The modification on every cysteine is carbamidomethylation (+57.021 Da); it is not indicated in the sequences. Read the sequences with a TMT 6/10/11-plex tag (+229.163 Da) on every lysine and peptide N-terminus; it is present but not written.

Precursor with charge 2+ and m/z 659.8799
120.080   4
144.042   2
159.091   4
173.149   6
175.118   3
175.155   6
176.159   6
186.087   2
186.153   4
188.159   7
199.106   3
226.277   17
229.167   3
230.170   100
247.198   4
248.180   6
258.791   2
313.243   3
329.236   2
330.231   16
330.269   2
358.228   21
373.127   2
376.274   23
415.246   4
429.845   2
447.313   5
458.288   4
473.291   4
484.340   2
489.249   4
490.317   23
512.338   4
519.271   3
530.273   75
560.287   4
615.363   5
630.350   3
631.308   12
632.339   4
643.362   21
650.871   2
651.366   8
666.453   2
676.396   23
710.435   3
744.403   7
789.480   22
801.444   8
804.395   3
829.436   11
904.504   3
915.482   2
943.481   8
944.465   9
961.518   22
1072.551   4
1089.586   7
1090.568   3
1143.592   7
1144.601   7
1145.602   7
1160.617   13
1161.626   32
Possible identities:
  QGDIWNK [0.99]
Chemical formula: C54[13C]8H97N13[15N]2O16 | Precursor error: +0.4 ppm | Bond coverage: 6 of 6 | Protein match: Stalled ribosome sensor GCN1 (GCN1, Q92616) | Organism: Homo sapiens
Peak annotations: y1 +K = 376.274 | y2 +N = 490.317 | y3 +W = 676.396 | y4 +I = 789.480 | y5 +D = 904.504 | y6 +G = 961.518 | b1 +Q = 358.228 | b2 +G = 415.246 | b3 +D = 530.273 | b4 +I = 643.362 | b5 +W = 829.436 | b6 +N = 943.481 | y2-NH3 = 473.291 | a1 = 330.231 | a4 = 615.363 | a5 = 801.444 | a6 = 915.482 | p-H2O²⁺ = 650.871 | p-NH3²⁺ = 651.366 | imm(W) = 159.091 | tag ion = 230.170

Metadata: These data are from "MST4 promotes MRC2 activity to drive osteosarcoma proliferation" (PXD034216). Sample origin: Homo sapiens. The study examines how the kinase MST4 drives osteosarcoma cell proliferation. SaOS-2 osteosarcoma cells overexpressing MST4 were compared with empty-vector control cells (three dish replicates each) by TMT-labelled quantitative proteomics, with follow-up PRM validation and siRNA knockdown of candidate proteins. The digesting enzyme was trypsin. The mass spectrometer used was Orbitrap Fusion, with HCD as the fragmentation method.